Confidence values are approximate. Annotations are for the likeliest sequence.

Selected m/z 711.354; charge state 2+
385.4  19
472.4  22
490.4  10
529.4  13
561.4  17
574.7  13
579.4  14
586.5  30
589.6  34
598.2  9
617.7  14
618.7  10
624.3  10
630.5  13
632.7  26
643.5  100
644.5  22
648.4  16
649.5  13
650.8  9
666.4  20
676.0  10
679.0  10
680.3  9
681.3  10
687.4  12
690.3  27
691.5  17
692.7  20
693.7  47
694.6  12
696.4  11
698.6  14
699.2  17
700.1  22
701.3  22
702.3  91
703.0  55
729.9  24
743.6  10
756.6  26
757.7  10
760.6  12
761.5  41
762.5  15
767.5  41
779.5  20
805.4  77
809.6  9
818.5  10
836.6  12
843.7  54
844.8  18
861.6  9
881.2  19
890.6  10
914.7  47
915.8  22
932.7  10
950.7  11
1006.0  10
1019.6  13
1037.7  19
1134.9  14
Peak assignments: y3 +PLR = 385.4 | y4 +S = 472.4 | y5 +G = 529.4 | y6 +G = 586.5 | y7 +G = 643.5 | y8 +I = 756.6 | y9 +S = 843.7 | y10 +A = 914.7 | y12 +GY = 1134.9 | y13++ +E = 632.7 | b6 = 579.4 | b7 +S = 666.4 | b8 +I = 779.5 | b12 = 1037.7 | b5-H2O = 490.4 | b6-H2O = 561.4 | b7-H2O = 648.4 | b8-H2O = 761.5 | b9-H2O = 818.5 | b12-H2O = 1019.6 | precursor-H2O++ = 702.3 | y7 isotope = 644.5 | y8 isotope = 757.7 | b8-H2O isotope = 762.5 | y9 isotope = 844.8 | y10 isotope = 915.8
Top hit: SAEGYASIGGGSPLR
Confidence: almost certain, 99%
Explained intensity: 50%
Backbone bonds with an ion: 10 of 14
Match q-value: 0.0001

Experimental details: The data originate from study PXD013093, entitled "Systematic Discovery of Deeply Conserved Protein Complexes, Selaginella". Source species: Selaginella moellendorffii. Sample details: run type: fraction series; material: green tissue; extract: native protein extract, size exclusion chromatography; fraction: SEC fraction 20. Digestion of the proteins employed trypsin. MS used: Orbitrap Fusion Lumos. MS2 resolution: low (0.5 m/z tolerance).